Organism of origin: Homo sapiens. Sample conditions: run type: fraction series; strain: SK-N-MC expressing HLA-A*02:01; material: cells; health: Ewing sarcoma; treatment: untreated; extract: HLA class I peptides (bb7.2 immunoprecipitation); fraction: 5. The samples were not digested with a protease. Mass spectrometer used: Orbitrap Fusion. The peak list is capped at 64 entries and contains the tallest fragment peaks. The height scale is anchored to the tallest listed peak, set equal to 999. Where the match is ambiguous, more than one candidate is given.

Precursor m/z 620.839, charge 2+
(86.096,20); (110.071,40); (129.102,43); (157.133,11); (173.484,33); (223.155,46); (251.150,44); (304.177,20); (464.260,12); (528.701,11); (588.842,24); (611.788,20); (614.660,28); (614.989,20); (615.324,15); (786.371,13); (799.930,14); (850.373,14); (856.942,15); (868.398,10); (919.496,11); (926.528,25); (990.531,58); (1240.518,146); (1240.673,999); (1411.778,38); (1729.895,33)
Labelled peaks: 919.496 [y8]; 990.531 [y9]; 251.150 [b2]; 464.260 [b5]; 868.398 [b8]; 926.528 [y9-CH4SO]; 304.177 [b3-H2O]; 223.155 [a2]; 588.842 [parent-CH4SO^2]; 1240.673 [parent]; 86.096 [Imm-L/I]; 110.071 [Imm-H]
Hits: {"HLAAAEQM[Oxidation]LKI": 0.90}
Explained intensity: 74%
Bonds covered: 4 of 10
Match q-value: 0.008
Order not fixed by the main ion series: H1-L2, E6-M8, L9-I11